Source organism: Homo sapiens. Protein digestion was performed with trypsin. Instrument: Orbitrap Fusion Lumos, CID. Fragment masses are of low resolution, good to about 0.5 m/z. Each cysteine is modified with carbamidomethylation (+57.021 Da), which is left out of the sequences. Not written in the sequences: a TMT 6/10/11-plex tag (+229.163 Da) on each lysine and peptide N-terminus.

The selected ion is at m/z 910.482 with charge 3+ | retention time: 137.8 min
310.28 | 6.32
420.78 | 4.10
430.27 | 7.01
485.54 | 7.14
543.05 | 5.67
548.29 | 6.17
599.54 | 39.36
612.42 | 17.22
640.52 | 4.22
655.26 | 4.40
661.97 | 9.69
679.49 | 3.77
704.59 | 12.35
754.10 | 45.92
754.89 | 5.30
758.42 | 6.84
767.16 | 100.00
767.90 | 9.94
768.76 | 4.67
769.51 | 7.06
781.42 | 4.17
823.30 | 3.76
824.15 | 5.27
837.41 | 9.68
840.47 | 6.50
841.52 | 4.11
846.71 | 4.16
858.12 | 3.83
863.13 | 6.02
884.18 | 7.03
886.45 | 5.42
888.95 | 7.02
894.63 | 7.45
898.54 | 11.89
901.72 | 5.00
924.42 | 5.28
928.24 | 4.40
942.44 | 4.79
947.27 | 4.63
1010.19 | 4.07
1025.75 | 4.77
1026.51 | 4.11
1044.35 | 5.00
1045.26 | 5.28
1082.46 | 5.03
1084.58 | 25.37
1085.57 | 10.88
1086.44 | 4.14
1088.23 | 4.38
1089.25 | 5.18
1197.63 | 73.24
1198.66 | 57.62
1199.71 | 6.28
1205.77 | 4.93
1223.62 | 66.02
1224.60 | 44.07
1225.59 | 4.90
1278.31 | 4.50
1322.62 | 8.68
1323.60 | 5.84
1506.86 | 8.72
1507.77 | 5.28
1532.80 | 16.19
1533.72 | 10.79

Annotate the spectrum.
548.29 [y4], 837.41 [y7 +GTM], 924.42 [y8 +S], 1223.62 [y11 +PTT], 1322.62 [y12 +V], 661.97 [y12^2+], 1532.80 [y14 +PI], 767.16 [y14^2+], 430.27 [b2 +SI], 640.52 [b4 +PL], 769.51 [b5 +E], 840.47 [b6 +A], 1084.58 [b8 +ED], 1197.63 [b9 +I], 599.54 [b9^2+], 704.59 [b11^2+ +PI], 1506.86 [b12 +V], 754.10 [b12^2+], 947.27 [b16^2+], 1278.31 [b22^2+], 894.63 [b15-H2O^2+], 612.42 [y11^2+ or a4], 841.52 [b6 isotope], 1085.57 [b8 isotope], 1198.66 [b9 isotope], 1224.60 [y11 isotope], 1323.60 [y12 isotope], 1507.77 [b12 isotope], 1533.72 [y14 isotope]

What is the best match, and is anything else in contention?
SIPLEAEDIPIVPTTSGTMMELR
Confidence in the match: secure

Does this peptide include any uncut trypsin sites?
None present.

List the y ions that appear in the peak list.
y4, y7, y8, y11, y12 and y14.

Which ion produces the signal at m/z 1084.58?
m/z 1084.58, ion b8, the first 8 residues (SIPLEAED), charge 1+.